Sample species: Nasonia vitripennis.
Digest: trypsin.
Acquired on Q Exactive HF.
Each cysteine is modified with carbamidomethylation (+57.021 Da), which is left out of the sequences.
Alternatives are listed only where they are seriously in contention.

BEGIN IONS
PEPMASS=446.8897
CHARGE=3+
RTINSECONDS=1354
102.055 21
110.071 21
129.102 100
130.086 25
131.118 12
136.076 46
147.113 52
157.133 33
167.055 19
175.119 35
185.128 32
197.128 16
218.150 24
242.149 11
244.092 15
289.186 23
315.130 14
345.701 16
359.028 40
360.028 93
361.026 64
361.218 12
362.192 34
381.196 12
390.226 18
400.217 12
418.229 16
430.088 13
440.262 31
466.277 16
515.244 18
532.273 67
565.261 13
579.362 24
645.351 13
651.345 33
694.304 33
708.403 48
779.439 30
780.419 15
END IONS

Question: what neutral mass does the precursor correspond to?
1337.647 Da, calculated as (m/z − 1.00728) × 3.

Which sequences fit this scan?
GTKYDELNEAAK
Match confidence: 99%

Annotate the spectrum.
147.113: y1 +K | 218.150: y2 +A | 289.186: y3 +A | 418.229: y4 +E | 532.273: y5 +N | 645.351: y6 +L | 565.261: b5 | 694.304: b6 +E | 129.102: y1-H2O | 130.086: y1-NH3 | 400.217: y4-H2O | 515.244: y5-NH3 | 315.130: internal NEA | 102.055: Imm-E | 136.076: Imm-Y

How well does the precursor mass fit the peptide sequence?
Theoretical m/z = 446.8894, thus error = +0.7 ppm.

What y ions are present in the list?
y1, y2, y3, y4, y5 and y6.

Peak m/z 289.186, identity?
For m/z 289.186, the assignment is y3: the last 3 residues (AAK), charge 1+.